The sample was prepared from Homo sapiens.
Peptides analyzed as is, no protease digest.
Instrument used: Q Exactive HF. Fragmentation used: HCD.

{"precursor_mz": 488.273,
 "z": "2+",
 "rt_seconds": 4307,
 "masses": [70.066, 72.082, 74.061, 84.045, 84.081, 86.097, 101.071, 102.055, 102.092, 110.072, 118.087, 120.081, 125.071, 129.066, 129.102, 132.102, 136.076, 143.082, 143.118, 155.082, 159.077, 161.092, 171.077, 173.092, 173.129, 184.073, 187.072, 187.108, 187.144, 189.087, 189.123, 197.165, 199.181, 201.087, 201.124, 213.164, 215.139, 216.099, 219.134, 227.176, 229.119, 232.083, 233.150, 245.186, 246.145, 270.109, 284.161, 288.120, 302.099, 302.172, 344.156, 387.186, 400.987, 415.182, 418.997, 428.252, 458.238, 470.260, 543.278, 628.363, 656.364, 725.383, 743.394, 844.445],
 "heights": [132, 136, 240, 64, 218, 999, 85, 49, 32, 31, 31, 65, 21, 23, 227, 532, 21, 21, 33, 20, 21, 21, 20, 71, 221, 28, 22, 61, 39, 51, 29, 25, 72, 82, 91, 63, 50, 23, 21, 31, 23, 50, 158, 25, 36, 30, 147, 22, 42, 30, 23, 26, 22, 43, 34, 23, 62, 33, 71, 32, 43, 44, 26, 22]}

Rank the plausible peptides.
KLADDLSTL [99%]

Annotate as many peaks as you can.
mz,ion
74.06,imm. T
84.08,imm. K-NH3
86.10,imm. L/I
132.10,y1
215.14,y2-H2O
233.15,y2
302.10,internal ADD
302.17,y3-H2O
415.18,internal LADD
428.25,b4
543.28,b5
628.36,a6
656.36,b6
725.38,b7-H2O
743.39,b7
844.45,b8

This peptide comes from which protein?
Nuclear mitotic apparatus protein 1 (NUMA1, Q14980), residues 897 to 905.

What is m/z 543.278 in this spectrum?
Peak at m/z 543.278, assigned b5: the first 5 residues (KLADD), charge 1+.

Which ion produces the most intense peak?
m/z 86.097 represents imm. L/I, namely the immonium ion of leucine or isoleucine.

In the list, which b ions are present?
b4, b5, b6, b7 and b8.